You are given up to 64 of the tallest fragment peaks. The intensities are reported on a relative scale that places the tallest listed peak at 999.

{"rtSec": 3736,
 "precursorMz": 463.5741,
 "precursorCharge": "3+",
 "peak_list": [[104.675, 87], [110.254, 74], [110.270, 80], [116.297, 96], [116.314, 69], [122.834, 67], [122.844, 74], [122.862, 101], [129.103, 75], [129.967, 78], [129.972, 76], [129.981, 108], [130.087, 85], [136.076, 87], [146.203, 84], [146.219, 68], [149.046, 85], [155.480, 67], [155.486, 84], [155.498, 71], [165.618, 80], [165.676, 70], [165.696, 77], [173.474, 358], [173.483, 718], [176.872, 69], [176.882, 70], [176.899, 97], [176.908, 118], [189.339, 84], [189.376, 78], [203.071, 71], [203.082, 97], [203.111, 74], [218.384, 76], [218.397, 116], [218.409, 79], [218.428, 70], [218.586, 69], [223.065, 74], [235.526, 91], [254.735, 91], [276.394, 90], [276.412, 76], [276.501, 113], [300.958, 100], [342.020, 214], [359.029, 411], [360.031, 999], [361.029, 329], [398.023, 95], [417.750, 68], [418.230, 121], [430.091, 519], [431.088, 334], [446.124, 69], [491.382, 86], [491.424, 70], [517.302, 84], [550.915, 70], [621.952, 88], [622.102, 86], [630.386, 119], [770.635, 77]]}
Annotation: [(418.230, "y4"), (517.302, "y5"), (630.386, "y6"), (129.103, "y1-H2O"), (130.087, "y1-NH3")]
Suggested sequence: AQMADEIIVAAEK
Probability correct: 0.90
Close rivals: none
Theoretical neutral mass: 1387.7017 Da
Share of listed intensity explained: 6%
Cleavages seen: 3 of 12
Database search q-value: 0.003
Species: Nitratidesulfovibrio vulgaris

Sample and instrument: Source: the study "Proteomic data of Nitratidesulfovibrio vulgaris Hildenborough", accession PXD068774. Source species: Nitratidesulfovibrio vulgaris str. Hildenborough. The study examines how the sulfonamide antibiotic sulfamethoxazole (SMX) affects the physiology and proteome of the sulfate-reducing bacterium Nitratidesulfovibrio vulgaris Hildenborough, which transforms SMX anaerobically. Triplicate cultures grown on hydrogen plus acetate with sulfate, with or without 100 µM SMX, and SMX cultures grown with lactate and sulfate were harvested in stationary phase for label-free shotgun proteomics. Recorded for this sample: strain: Hildenborough DSM 644; material: whole cell pellet; treatment: no sulfamethoxazole; dose: 0 µM; medium: hydrogen, acetate, sulfate; time: day 31, late stationary phase; extract: tryptic digest of crude extract. Proteins were digested with trypsin. Acquired on Orbitrap Fusion with HCD.